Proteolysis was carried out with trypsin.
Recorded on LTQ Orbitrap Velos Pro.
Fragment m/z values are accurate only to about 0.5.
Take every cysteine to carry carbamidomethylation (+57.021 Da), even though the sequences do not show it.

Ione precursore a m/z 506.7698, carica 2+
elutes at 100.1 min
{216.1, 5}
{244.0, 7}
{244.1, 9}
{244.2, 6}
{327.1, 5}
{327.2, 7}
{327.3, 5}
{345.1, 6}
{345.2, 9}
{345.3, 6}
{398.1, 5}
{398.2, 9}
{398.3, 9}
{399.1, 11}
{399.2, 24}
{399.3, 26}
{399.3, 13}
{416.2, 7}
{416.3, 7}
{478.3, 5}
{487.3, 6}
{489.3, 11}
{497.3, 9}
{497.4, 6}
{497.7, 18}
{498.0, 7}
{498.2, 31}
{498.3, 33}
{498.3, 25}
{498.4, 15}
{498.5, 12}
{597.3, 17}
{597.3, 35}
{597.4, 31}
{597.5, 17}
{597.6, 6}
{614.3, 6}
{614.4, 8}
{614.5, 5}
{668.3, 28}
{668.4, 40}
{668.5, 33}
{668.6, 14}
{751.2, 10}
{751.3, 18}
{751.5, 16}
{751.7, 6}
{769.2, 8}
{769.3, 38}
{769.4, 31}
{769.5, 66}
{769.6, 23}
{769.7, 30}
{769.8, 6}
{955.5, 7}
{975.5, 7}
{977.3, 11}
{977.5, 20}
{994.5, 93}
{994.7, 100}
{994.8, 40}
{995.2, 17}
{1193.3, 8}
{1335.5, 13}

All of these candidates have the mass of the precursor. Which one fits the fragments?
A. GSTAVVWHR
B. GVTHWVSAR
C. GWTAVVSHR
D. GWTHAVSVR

C, sequence GWTAVVSHR. Number of matched b and y ions: 5 for A, 2 for B, 11 for C and 7 for D.

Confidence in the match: 0.99
Peak identities: a2 (216.1) | b2 (244.1) | b3-H2O (327.2) | b3 (345.2) | b4-H2O (398.2) | y3 (399.3) | b4 (416.3) | y8^2+ (478.3) | a5 (487.3) | b5-H2O (497.3) | precursor-H2O^2+ (497.7) | y4 (498.3) | y5 (597.3) | b6 (614.4) | y6 (668.4) | y7-H2O (751.5) | y7 (769.5) | y8 (955.5)